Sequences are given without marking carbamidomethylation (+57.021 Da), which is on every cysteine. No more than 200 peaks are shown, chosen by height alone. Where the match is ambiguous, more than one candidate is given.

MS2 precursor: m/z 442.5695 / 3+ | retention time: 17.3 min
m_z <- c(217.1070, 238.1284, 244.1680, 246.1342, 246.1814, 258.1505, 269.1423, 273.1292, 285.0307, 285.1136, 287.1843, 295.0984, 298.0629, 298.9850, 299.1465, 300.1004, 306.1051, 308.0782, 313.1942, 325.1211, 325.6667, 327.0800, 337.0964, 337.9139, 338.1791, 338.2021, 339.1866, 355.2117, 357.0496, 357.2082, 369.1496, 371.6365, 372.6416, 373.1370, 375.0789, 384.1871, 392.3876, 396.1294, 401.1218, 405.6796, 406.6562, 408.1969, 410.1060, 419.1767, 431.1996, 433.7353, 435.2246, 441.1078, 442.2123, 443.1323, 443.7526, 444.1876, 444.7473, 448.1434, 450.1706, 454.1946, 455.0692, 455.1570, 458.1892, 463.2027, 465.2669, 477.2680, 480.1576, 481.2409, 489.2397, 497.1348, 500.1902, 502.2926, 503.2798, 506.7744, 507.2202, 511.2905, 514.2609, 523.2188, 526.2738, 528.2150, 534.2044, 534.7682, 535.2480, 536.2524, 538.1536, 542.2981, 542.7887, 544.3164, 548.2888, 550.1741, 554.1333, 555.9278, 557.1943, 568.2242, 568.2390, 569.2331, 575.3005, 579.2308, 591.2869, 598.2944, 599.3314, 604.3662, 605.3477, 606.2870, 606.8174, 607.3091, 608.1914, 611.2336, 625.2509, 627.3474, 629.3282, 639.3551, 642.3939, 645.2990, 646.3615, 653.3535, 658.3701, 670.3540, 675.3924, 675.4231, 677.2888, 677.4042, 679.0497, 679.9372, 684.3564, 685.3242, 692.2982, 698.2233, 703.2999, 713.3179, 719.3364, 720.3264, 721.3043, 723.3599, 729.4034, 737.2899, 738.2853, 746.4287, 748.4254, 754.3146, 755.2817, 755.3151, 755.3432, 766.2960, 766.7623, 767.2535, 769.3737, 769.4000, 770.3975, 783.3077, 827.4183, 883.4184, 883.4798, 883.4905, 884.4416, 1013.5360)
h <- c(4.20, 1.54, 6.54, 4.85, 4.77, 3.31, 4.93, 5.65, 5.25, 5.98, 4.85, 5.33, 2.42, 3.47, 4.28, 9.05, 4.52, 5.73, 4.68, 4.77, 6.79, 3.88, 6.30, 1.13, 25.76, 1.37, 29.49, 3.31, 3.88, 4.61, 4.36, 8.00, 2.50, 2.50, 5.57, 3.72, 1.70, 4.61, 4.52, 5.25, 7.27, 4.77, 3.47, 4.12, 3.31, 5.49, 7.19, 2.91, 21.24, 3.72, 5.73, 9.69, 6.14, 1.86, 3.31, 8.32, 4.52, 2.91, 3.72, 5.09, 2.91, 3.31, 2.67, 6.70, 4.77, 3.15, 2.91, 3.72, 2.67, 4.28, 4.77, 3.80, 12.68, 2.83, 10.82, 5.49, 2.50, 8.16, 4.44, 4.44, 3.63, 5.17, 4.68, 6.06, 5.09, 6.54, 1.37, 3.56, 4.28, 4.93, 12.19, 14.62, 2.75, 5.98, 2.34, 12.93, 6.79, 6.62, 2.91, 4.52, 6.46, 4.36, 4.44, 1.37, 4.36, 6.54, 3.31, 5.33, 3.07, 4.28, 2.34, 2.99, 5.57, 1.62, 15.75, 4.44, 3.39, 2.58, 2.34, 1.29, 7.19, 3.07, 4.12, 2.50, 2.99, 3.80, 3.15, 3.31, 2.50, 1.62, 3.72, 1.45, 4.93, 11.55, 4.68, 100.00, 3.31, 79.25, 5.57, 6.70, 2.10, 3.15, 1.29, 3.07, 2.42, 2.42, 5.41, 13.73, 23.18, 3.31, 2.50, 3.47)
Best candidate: IEAEHAAGRPFK (confidence 0.90)
Modified residues: none; Chemical formula: C59H92N18O17; Monoisotopic mass: 1324.6888 Da; Precursor error: -1.6 ppm; Explained intensity: 11%; Stretches of unproven order: G8-K12
Peak identities:
m/z 338.2021: y6++
m/z 433.7353: y8-NH3++
m/z 506.7744: y9++
m/z 542.2981: y10++
m/z 598.2944: y11-NH3++
m/z 604.3662: y5
m/z 606.8174: y11++
m/z 658.3701: y6-NH3
m/z 675.3924: y6
m/z 729.4034: y7-NH3
m/z 746.4287: y7
m/z 883.4798: y8

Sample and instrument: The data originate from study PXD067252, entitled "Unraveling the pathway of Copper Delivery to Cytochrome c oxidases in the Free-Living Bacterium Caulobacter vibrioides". The sample was obtained from Caulobacter vibrioides NA1000. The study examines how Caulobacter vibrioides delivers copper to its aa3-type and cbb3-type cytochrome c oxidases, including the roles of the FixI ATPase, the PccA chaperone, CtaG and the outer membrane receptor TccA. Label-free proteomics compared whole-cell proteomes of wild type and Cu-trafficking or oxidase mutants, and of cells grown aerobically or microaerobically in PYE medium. The sample: strain: NA1000; material: whole cells. The proteins had been digested by trypsin. Acquisition was done on timsTOF Pro.